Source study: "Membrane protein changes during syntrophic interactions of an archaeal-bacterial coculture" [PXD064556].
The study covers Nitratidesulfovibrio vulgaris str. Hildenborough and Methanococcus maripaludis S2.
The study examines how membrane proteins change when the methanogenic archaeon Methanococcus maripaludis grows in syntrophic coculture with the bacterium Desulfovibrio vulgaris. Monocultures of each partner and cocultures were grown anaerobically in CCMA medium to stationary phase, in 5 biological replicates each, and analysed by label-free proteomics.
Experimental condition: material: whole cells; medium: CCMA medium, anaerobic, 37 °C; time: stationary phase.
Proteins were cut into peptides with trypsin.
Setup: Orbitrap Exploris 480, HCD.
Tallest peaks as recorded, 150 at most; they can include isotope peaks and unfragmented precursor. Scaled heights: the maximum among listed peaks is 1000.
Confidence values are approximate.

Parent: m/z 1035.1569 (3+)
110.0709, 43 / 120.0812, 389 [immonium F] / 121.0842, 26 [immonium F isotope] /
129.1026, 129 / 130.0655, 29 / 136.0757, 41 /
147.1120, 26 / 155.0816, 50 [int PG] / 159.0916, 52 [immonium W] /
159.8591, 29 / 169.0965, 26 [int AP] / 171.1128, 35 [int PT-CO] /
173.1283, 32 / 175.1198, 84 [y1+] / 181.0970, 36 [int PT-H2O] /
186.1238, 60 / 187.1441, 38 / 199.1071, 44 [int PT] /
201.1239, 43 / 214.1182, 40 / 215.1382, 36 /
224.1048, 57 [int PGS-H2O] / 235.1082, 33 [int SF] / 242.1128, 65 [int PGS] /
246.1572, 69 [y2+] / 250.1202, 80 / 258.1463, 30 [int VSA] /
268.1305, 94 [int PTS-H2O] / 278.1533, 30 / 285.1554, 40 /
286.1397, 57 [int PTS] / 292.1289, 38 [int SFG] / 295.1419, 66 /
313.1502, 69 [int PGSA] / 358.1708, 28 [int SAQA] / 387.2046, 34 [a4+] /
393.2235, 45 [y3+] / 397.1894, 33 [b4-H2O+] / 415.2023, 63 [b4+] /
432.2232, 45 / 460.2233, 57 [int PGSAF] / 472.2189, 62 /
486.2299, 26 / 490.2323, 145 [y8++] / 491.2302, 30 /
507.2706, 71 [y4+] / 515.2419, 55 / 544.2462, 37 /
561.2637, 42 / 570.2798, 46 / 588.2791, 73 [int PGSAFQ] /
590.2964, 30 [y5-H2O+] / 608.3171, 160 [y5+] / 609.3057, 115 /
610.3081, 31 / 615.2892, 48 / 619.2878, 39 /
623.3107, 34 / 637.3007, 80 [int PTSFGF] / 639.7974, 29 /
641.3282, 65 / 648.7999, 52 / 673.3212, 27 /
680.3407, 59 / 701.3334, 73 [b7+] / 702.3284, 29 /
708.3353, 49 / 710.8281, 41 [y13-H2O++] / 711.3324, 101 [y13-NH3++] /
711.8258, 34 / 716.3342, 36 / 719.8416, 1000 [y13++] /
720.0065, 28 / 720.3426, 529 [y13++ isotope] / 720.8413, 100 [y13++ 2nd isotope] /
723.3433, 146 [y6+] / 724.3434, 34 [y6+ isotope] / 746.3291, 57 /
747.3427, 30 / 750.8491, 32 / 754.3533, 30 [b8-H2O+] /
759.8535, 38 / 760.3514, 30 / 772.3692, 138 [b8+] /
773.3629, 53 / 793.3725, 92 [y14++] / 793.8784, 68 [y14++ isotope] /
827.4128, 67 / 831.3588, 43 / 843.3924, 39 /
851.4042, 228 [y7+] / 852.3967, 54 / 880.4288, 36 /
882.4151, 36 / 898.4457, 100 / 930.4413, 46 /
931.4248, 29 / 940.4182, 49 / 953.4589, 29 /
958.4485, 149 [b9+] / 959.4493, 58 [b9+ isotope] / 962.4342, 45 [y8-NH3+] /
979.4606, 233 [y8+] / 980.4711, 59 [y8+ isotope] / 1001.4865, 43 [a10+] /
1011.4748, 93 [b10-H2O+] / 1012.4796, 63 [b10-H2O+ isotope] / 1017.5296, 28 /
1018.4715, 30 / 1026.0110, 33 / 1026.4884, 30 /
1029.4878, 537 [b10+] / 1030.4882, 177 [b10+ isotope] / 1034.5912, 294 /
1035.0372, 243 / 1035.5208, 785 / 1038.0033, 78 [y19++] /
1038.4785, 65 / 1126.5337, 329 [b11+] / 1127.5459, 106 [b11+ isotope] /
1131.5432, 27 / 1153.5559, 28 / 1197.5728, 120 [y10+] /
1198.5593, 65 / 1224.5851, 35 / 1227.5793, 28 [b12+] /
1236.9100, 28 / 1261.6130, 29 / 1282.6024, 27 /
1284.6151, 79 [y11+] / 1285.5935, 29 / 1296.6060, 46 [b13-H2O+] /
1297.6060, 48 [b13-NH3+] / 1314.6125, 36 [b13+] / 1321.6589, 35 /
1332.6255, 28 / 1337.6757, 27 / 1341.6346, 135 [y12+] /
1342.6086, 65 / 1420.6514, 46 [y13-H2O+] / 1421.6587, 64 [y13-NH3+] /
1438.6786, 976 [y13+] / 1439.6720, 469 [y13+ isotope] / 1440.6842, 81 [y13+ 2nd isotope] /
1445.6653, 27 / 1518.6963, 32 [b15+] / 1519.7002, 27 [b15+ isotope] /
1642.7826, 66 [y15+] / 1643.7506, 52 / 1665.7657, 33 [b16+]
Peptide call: MPSVSAQAWAPTSFGFPGSAFQQDTNFAR
Posterior probability: 99%
Mods: none | Chemical formula: C140H199N37O42S | Theoretical neutral mass: 3102.4294 Da | Error: +6.3 ppm | Bond coverage: 22 of 28 | Protein: Porin (DVU_0273, Q72FE1) | Residues: 359-387 | Measured neutral mass: 3102.449 Da